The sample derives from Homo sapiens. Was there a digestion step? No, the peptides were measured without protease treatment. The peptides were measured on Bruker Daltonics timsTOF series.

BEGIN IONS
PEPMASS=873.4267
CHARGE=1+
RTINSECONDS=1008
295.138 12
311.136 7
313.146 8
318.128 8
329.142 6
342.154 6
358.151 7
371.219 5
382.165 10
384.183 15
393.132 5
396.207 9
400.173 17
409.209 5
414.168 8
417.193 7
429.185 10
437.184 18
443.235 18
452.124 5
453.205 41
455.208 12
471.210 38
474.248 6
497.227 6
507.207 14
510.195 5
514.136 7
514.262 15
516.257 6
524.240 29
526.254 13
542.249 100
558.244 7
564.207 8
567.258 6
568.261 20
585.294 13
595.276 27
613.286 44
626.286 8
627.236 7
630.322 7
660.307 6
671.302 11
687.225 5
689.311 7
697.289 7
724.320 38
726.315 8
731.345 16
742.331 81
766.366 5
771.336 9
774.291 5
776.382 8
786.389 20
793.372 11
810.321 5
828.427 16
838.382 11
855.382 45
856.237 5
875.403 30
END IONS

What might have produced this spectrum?
SPQSAAAEL
Conf.: high, 99%

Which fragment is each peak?
313.15  b3
382.17  b4-18
384.18  internal-PQSA
400.17  b4
453.21  b5-18
471.21  b5
474.25  y5
514.26  a6
524.24  b6-18
526.25  internal-PQSAAA
542.25  b6
585.29  a7
595.28  b7-18
613.29  b7
724.32  b8-18
742.33  b8
786.39  y8

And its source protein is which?
Forkhead box protein C1 (FOXC1, Q12948), residues 320 to 328.